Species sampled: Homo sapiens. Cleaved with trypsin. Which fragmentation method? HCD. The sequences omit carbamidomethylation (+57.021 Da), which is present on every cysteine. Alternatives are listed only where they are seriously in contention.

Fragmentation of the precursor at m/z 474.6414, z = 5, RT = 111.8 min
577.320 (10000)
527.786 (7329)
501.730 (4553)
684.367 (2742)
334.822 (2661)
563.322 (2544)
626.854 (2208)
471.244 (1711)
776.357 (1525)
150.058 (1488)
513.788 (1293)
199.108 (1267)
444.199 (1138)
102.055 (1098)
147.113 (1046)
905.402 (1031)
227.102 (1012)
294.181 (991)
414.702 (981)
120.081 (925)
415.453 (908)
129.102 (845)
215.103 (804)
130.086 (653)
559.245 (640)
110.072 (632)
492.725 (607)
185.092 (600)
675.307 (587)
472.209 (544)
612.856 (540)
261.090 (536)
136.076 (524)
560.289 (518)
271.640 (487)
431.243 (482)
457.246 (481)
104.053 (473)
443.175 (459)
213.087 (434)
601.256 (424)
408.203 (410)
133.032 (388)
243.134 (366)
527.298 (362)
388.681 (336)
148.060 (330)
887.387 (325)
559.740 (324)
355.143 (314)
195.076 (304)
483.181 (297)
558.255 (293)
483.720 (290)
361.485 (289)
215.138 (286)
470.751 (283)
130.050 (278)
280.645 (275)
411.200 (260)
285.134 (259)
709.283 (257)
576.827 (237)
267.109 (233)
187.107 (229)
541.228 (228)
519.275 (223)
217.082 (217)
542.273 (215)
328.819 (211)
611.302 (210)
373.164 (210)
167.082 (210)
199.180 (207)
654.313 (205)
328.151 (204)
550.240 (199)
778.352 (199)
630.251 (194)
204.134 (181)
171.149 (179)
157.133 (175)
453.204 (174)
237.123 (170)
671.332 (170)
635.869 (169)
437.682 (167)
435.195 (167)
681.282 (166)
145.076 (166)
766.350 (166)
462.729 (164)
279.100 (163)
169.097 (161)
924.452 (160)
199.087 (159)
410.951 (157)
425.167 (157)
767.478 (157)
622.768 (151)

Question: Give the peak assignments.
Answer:
* 147.113 = y1
* 294.181 = y2
* 431.243 = y3
* 280.645 = y4++
* 675.307 = y5
* 776.357 = y6
* 388.681 = y6++
* 905.402 = y7
* 453.204 = y7++
* 501.730 = y8++
* 334.822 = y8+++
* 559.245 = y9++
* 373.164 = y9+++
* 601.256 = b5
* 414.702 = b7++
* 471.244 = b8++
* 527.786 = b9++
* 577.320 = b10++
* 626.854 = b11++
* 684.367 = b12++
* 129.102 = y1-H2O
* 130.086 = y1-NH3
* 542.273 = y4-H2O
* 271.640 = y4-H2O++
* 887.387 = y7-H2O
* 444.199 = y7-H2O++
* 492.725 = y8-H2O++
* 550.240 = y9-H2O++
* 924.452 = b8-NH3
* 462.729 = b8-NH3++
* 519.275 = b9-NH3++
* 185.092 = DP-CO internal
* 187.107 = VD-CO internal
* 199.108 = PE-CO internal
* 213.087 = DP internal
* 215.103 = VD internal
* 217.082 = TD internal
* 227.102 = PE internal
* 267.109 = EH internal
* 285.134 = HF internal
* 328.151 = PET internal
* 443.175 = DPET internal
* 483.181 = TDEH internal
* 709.283 = PETDEH internal
* 102.055 = E immonium
* 110.072 = H immonium
* 120.081 = F immonium

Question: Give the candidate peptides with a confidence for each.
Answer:
  AREDEARLLVVDPETDEHFK 0.99